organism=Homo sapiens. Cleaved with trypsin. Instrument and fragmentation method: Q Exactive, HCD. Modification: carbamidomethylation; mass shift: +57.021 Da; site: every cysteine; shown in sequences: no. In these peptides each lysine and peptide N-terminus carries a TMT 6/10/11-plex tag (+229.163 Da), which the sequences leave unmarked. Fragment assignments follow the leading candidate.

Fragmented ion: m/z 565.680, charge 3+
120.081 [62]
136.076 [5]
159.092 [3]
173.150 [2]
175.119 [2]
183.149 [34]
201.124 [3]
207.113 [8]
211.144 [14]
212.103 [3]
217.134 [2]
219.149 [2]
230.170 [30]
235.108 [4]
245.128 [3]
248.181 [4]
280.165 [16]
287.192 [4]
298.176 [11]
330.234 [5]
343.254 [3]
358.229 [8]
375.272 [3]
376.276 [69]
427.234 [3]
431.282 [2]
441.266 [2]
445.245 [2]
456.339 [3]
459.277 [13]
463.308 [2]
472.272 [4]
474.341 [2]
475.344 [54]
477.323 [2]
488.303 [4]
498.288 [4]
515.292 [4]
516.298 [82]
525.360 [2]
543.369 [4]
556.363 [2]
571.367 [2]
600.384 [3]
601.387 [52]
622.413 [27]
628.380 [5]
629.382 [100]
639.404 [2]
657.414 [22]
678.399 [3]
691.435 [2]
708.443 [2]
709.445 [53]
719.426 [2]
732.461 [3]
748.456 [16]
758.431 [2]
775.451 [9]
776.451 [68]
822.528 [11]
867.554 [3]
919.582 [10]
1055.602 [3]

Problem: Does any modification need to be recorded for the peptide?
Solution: None.

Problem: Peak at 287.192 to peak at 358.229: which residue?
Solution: The separation is 71.037, consistent with alanine (A) at residue mass 71.037.

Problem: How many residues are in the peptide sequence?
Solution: Its length is 12 residues.

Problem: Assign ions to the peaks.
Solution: 376.28 (y1 +K) | 475.34 (y2 +V) | 622.41 (y3 +F) | 709.45 (y4 +S) | 822.53 (y5 +L) | 919.58 (y6 +P) | 287.19 (b1 +G) | 358.23 (b2 +A) | 459.28 (b3 +T) | 516.30 (b4 +G) | 629.38 (b5 +I) | 776.45 (b6 +F) | 691.44 (y4-H2O) | 441.27 (b3-H2O) | 498.29 (b4-H2O) | 1055.60 (b9-H2O) | 330.23 (a2) | 431.28 (a3) | 488.30 (a4) | 601.39 (a5) | 748.46 (a6) | 183.15 (int(PL-CO)) | 201.12 (int(LS)) | 207.11 (int(SF-CO)) | 211.14 (int(PL)) | 217.13 (int(FP-CO)) | 235.11 (int(SF)) | 245.13 (int(FP)) | 280.17 (int(PLS-H2O)) | 298.18 (int(PLS)) | 445.25 (int(FPLS)) | 120.08 (F immonium) | 230.17 (whole tag)

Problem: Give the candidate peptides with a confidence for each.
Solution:
  GATGIFPLSFVK (prob. 99%)

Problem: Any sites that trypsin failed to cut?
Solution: Missed cleavages: none.

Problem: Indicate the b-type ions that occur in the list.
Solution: b1, b2, b3, b4, b5 and b6.